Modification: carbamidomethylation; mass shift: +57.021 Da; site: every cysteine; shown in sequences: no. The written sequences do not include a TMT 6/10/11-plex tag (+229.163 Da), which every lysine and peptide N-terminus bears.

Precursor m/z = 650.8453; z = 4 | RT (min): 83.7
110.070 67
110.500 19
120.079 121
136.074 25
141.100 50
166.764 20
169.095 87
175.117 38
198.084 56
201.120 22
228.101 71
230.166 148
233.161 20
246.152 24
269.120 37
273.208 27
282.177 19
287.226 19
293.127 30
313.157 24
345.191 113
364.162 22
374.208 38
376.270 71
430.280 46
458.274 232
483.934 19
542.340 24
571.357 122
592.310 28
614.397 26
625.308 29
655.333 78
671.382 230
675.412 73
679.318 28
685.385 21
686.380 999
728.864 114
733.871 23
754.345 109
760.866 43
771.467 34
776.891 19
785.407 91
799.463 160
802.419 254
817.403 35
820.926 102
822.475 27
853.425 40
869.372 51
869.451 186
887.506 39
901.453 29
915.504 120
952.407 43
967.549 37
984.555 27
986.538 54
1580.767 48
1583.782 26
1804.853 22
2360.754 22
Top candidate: DIIDLPALFKM[Oxidation]DENHQAR (0.99)
Modified residues: oxidation on M11
Chemical formula: C109[13C]8H188N28[15N]2O34S
Calculated monoisotopic mass: 2599.3834 Da
Precursor mass error: -12.0 ppm
Matched intensity: 63%
Bond coverage: 13 of 17
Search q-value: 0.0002
From protein: Protein-arginine deiminase type-2 (Padi2, Q08642)
Position in protein: 573-590
Protein's organism: Mus musculus
Observed mass: 2599.352 Da
Order taken from the database: P6-A7, F9-M11, N14-H15
Ions assigned:
175.117 y1 +R
246.152 y2 +A
374.208 y3 +Q
625.308 y5 +NH
313.157 y5++
754.345 y6 +E
869.372 y7 +D
760.866 y10++ +FKM[Oxidation]
817.403 y11++ +L
901.453 y13++ +PA
345.191 b1 +D
458.274 b2 +I
571.357 b3 +I
686.380 b4 +D
799.463 b5 +L
967.549 b7 +PA
952.407 y8-CH4SO
728.864 y10-CH4SO++
785.407 y11-CH4SO++
869.451 y13-CH4SO++
430.280 a2
771.467 a5
141.100 int(PA-CO)
169.095 int(PA)
282.177 int(LPA)
110.070 immonium H
120.079 immonium F
230.166 cleaved tag

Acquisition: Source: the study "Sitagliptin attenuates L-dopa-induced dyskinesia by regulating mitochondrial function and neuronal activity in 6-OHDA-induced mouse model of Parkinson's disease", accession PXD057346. Derived from Mus musculus. Conditions of this sample: run type: fraction series; material: striatum; mixed conditions: vehicle + L-dopa and sitagliptin + L-dopa; fraction: fraction 11. Digestion: trypsin. Instrument used: Orbitrap Exploris 240. Fragmentation used: HCD.